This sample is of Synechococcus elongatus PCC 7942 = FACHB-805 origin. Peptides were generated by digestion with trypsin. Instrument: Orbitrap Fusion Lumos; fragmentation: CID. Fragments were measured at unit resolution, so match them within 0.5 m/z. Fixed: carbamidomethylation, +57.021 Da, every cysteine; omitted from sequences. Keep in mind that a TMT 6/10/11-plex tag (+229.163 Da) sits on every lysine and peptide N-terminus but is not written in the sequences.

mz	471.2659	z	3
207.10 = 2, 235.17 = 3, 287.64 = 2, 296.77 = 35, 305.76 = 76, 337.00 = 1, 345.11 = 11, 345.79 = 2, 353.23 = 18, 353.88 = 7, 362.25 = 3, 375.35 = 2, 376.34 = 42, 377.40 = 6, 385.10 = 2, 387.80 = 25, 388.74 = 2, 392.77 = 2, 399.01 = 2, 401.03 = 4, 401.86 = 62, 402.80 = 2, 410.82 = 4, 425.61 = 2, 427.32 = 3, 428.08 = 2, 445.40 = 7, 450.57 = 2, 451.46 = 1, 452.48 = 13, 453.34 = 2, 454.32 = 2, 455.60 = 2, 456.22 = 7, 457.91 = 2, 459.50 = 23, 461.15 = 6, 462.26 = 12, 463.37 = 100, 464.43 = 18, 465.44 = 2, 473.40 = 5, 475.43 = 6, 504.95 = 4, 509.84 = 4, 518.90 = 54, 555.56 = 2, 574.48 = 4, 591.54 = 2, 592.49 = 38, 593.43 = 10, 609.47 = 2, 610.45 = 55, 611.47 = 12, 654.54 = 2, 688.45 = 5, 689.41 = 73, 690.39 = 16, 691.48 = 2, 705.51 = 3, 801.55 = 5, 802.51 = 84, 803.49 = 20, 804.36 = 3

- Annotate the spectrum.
  y3++: 305.76
b4++: 345.11
y4-H2O++: 353.23
y4++: 362.25
y1: 376.34
y1 M+1: 377.40
b5++: 401.86
b2-H2O: 427.32
y2: 463.37
y2 M+1: 464.43
b7-H2O++: 509.84
b7++: 518.90
b3: 574.48
y3: 610.45
y3 M+1: 611.47
b4: 689.41
b4 M+1: 690.39
y4-H2O: 705.51
b5: 802.51
b5 M+1: 803.49

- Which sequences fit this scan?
  1) SQEDIFSK, probability 0.99